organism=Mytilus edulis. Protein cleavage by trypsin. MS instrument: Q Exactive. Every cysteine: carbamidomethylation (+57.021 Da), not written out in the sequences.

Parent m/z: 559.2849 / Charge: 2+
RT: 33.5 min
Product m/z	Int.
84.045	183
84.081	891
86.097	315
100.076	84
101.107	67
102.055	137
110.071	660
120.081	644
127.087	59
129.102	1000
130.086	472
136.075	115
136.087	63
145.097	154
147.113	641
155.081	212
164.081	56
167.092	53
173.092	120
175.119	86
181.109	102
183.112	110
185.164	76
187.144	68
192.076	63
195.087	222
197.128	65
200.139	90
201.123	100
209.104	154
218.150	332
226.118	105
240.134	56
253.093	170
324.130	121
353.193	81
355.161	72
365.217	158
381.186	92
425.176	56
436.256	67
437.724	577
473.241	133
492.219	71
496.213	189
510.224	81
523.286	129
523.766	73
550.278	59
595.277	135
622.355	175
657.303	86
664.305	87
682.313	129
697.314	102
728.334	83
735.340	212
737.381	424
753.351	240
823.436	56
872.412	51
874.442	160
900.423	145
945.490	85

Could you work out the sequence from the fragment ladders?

The uncharged mass of the precursor at m/z 559.2849 (2+) is 1116.555 Da.

The y series is read from the C-terminus and starts from water plus a proton (19.018):
y1 147.113: +128.095 = K
y2 218.150: +71.037 = A
y3 365.217: +147.067 = F
y4 436.256: +71.039 = A
y5 523.286: +87.030 = S
y6 622.355: +99.069 = V
y7 737.381: +115.026 = D
y8 874.442: +137.061 = H
Spacing between the final y ion and MH+: 243.12 = perhaps D + K, or G + W, or R + S (order unknown)

b series, N-terminal residue first, counted from a proton (1.007):
b2 173.092: +172.085 = perhaps A + T (order unknown)
b4 381.186: +208.094 = perhaps A + H (order unknown)
b5 496.213: +115.027 = D
b6 595.277: +99.064 = V
b7 682.313: +87.036 = S
b8 753.351: +71.038 = A
b9 900.423: +147.072 = F
From the end of the b ladder to the whole peptide (MH+, less water): 199.13 = perhaps A + K (order unknown)

Joining the ladders at b 173.092 and y 874.442: 71.04 = A

Reading, N- to C-terminus: [172.085]AHDVSAFAK (unresolved stretches are given as masses).

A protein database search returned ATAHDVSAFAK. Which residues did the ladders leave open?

172.085 Da is AT, whose residues add up to 172.085.
Total: 1116.556 Da calculated, 1116.555 Da from the precursor.

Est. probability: 99%
Fragment annotation: 129.102 is y1-18, 84.081 is immonium K-17, 110.071 is immonium H, 120.081 is immonium F, 147.113 is y1, 437.724 is y8^2+, 130.086 is y1-17, 737.381 is y7, 218.150 is y2, 753.351 is b8, 155.081 is b2-18, 735.340 is b8-18, 496.213 is b5, 622.355 is y6, 253.093 is internal-HD, 874.442 is y8, 365.217 is y3, 145.097 is a2, 209.104 is internal-AH, 900.423 is b9, 595.277 is b6, 473.241 is y9^2+, 682.313 is b7, 523.286 is y5, 324.130 is internal-AHD, 173.092 is b2, 226.118 is b3-18, 181.109 is internal-AH-28, 201.123 is y2-17, 381.186 is b4, 200.139 is y2-18, 664.305 is b7-18, 353.193 is a4, 523.766 is y10^2+, 436.256 is y4, 101.107 is immonium K, 550.278 is precursor-18^2+, 425.176 is internal-TAHD